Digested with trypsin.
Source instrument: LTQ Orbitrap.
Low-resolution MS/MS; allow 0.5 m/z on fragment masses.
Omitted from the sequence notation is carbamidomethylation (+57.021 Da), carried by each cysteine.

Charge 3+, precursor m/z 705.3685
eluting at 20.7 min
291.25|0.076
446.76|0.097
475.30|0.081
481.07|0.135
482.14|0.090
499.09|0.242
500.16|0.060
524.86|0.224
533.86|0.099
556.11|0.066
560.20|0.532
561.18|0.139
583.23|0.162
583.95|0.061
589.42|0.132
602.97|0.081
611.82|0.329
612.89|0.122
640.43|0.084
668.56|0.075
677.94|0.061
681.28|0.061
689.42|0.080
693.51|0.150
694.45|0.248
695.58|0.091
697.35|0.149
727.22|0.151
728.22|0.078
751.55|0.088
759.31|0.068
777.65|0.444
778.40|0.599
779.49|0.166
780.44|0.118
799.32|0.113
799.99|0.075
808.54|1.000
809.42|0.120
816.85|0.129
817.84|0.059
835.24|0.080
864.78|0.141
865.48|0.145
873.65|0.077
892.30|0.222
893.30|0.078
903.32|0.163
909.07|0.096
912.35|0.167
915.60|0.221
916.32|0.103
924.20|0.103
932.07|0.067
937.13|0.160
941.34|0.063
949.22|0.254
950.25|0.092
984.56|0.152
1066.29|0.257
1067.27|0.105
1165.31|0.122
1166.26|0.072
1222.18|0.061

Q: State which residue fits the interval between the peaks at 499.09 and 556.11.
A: The observed gap, 57.02, agrees with the residue mass of glycine (G), 57.02.

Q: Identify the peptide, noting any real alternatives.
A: ANVTLGGNPIEVGGQFPTAGSK (very high)

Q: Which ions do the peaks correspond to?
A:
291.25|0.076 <n/a>
446.76|0.097 <y9^2>
475.30|0.081 <y10^2>
481.07|0.135 <b5-H2O>
482.14|0.090 <n/a>
499.09|0.242 <b5>
500.16|0.060 <b5 iso1>
524.86|0.224 <y11^2 or b11-H2O^2>
533.86|0.099 <b11^2>
556.11|0.066 <b6>
560.20|0.532 <y6>
561.18|0.139 <y6 iso1>
583.23|0.162 <b12^2>
583.95|0.061 <n/a>
589.42|0.132 <y12^2>
602.97|0.081 <n/a>
611.82|0.329 <b13^2>
612.89|0.122 <n/a>
640.43|0.084 <b14^2>
668.56|0.075 <n/a>
677.94|0.061 <n/a>
681.28|0.061 <n/a>
689.42|0.080 <n/a>
693.51|0.150 <n/a>
694.45|0.248 <y14^2>
695.58|0.091 <n/a>
697.35|0.149 <n/a>
727.22|0.151 <b8>
728.22|0.078 <b8 iso1>
751.55|0.088 <y15^2>
759.31|0.068 <n/a>
777.65|0.444 <b16^2>
778.40|0.599 <n/a>
779.49|0.166 <n/a>
780.44|0.118 <n/a>
799.32|0.113 <n/a>
799.99|0.075 <n/a>
808.54|1.000 <y17^2>
809.42|0.120 <n/a>
816.85|0.129 <n/a>
817.84|0.059 <n/a>
835.24|0.080 <y8>
864.78|0.141 <y18^2>
865.48|0.145 <n/a>
873.65|0.077 <n/a>
892.30|0.222 <y9>
893.30|0.078 <y9 iso1>
903.32|0.163 <b19-H2O^2>
909.07|0.096 <n/a>
912.35|0.167 <b19^2>
915.60|0.221 <y19^2>
916.32|0.103 <n/a>
924.20|0.103 <n/a>
932.07|0.067 <n/a>
937.13|0.160 <n/a>
941.34|0.063 <n/a>
949.22|0.254 <y10>
950.25|0.092 <y10 iso1>
984.56|0.152 <b21^2>
1066.29|0.257 <b11>
1067.27|0.105 <b11 iso1>
1165.31|0.122 <b12>
1166.26|0.072 <b12 iso1>
1222.18|0.061 <n/a>

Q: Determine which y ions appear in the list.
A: y6, y8, y9, y10, y12, y14, y15, y17, y18 and y19.

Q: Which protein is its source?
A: Thiol peroxidase (tpx, A0A7X2HRT5, Ralstonia pickettii), residues 2 to 23.

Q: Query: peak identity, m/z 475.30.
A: The peak at m/z 475.30 comes from y10^2, that is, the last 10 residues (GGQFPTAGSK), charge 2+.